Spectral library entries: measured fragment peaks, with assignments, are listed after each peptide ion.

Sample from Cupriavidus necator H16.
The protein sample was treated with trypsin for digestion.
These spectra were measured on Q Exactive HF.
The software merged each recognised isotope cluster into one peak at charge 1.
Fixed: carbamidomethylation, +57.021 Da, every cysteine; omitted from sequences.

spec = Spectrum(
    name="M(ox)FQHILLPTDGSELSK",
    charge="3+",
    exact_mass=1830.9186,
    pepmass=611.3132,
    moz=np.array([101.071, 102.055, 110.072, 120.081, 129.102, 130.086, 136.076, 147.113, 157.134, 171.113, 173.092, 175.119, 185.111, 185.129, 197.128, 199.072, 199.107, 201.087, 201.123, 215.139, 216.135, 229.118, 234.145, 243.135, 244.093, 258.146, 288.202, 296.158, 305.264, 314.134, 314.171, 323.162, 347.228, 373.171, 385.207, 387.195, 390.198, 423.170, 444.292, 467.231, 496.231, 560.229, 576.303, 620.323, 645.316, 673.313, 687.376, 723.370, 735.352, 757.407, 786.391, 794.404, 834.450, 836.396, 846.382, 899.477, 907.481, 915.445, 921.475, 933.457, 992.505, 1036.519, 1107.549, 1108.566]),
    y=np.array([124, 160, 227, 450, 351, 160, 64, 257, 703, 212, 57, 127, 62, 999, 120, 64, 119, 192, 120, 240, 63, 210, 177, 75, 69, 71, 97, 58, 69, 61, 583, 70, 94, 71, 76, 63, 213, 75, 88, 63, 65, 380, 214, 200, 95, 397, 62, 269, 135, 82, 435, 523, 59, 171, 90, 164, 109, 65, 61, 338, 74, 88, 96, 72]),
    ann=["Q immonium", "E immonium", "H immonium", "F immonium", "y1-H2O", "y1-NH3", "", "y1", "", "", "", "", "", "", "", "", "", "", "", "", "y2-H2O", "", "y2", "", "", "", "", "", "", "int. PTD", "", "", "y3", "", "", "", "", "b3", "", "y9++", "b4-CH4SO", "b4", "", "y6", "a5", "b5", "", "", "y7", "", "b6", "", "", "y8", "", "b7", "", "y9-H2O", "", "y9", "", "", "", ""]
)
Match confidence: 99%

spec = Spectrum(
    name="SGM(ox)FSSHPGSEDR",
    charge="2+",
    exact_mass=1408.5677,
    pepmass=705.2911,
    moz=np.array([110.072, 112.087, 113.071, 116.071, 117.066, 120.048, 120.081, 144.077, 145.061, 148.043, 158.093, 175.119, 197.103, 198.922, 203.119, 225.098, 228.099, 231.112, 242.114, 267.118, 273.121, 274.083, 290.147, 292.096, 295.111, 305.218, 312.131, 316.096, 344.092, 347.171, 371.157, 375.165, 399.176, 411.167, 419.191, 439.168, 444.190, 462.200, 486.188, 506.219, 563.246, 600.266, 642.284, 643.271, 658.296, 660.296, 668.277, 671.503, 686.292, 711.001, 722.290, 732.267, 750.282, 779.354, 790.528, 797.351, 884.387, 953.394, 971.417, 1104.975, 1118.479, 1171.457, 1338.011, 1345.572]),
    y=np.array([250, 21, 19, 36, 20, 60, 192, 24, 67, 29, 23, 430, 49, 17, 19, 49, 116, 19, 19, 29, 31, 33, 180, 187, 25, 31, 35, 21, 34, 23, 22, 19, 26, 20, 26, 16, 22, 35, 28, 22, 73, 26, 35, 42, 97, 999, 41, 17, 50, 17, 59, 19, 62, 22, 17, 160, 175, 23, 198, 17, 133, 18, 16, 92]),
    ann=["H immonium", "R-NH3 immonium", "", "", "a2", "", "F immonium", "", "b2", "", "y1-NH3", "y1", "int. SH-CO", "", "", "int. SH", "b3-CH4SO", "", "int. PGS", "int. M(ox)F-CO", "y2-NH3", "b3-H2O", "y2", "b3", "int. M(ox)F", "", "int. SSH", "", "", "", "int. PGSE", "b4-CH4SO", "y7++", "a4", "y3", "b4", "", "b5-CH4SO", "", "y4", "y5", "", "y6-H2O", "y6-NH3", "", "y6", "", "", "b7-CH4SO", "", "a7", "b7-H2O", "b7", "y7-H2O", "", "y7", "y8", "y9-H2O", "y9", "", "y10", "", "", ""]
)
Match confidence: 99%

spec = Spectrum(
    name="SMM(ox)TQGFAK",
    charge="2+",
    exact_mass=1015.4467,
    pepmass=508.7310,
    moz=np.array([101.072, 104.054, 115.718, 120.081, 129.102, 130.086, 143.082, 147.113, 160.989, 175.120, 191.085, 198.058, 199.012, 211.771, 211.791, 218.151, 219.080, 221.095, 225.614, 249.089, 271.061, 365.221, 422.240, 444.220, 550.299, 595.737, 625.286, 642.995, 651.341, 734.380, 798.375]),
    y=np.array([37, 97, 30, 63, 214, 90, 999, 151, 31, 35, 429, 45, 26, 38, 132, 84, 130, 51, 31, 55, 30, 60, 96, 83, 32, 31, 27, 29, 116, 156, 103]),
    ann=["Q immonium", "M immonium", "", "F immonium", "y1-H2O", "y1-NH3", "", "y1", "", "", "a2", "", "", "", "", "y2", "b2", "int. M(ox)T-CO", "", "int. M(ox)T", "", "y3", "y4", "", "y5", "", "", "", "y6", "y7-CH4SO", "y7"]
)
Match confidence: 99%

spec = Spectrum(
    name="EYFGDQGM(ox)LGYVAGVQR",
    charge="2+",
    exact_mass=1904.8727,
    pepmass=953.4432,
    moz=np.array([101.072, 106.221, 110.301, 120.081, 136.076, 169.547, 175.120, 186.088, 205.097, 210.414, 212.312, 218.894, 247.109, 265.119, 275.105, 281.762, 286.149, 293.113, 301.114, 303.178, 316.097, 320.124, 373.332, 422.171, 459.265, 486.203, 530.306, 629.374, 654.351, 690.797, 779.305, 780.270, 789.433, 792.442, 849.463, 850.480, 962.539, 963.556, 1102.603, 1166.600, 1230.658, 1294.686, 1402.693]),
    y=np.array([112, 51, 45, 999, 145, 47, 330, 62, 74, 257, 48, 48, 126, 508, 65, 49, 79, 257, 64, 309, 94, 142, 50, 63, 328, 63, 391, 288, 49, 54, 98, 55, 51, 111, 426, 64, 215, 68, 336, 199, 130, 58, 79]),
    ann=["Q immonium", "", "", "F immonium", "Y immonium", "", "y1", "int. QG", "int. FG", "", "", "", "", "a2", "b2-H2O", "", "y2-NH3", "b2", "int. GDQ", "y2", "", "int. FGD", "", "b3-H2O", "y4", "", "y5", "y6", "", "", "b7-H2O", "b7-NH3", "", "y7", "y8", "", "y9", "", "y11-CH4SO", "y11", "y12-CH4SO", "", ""]
)
Match confidence: 99%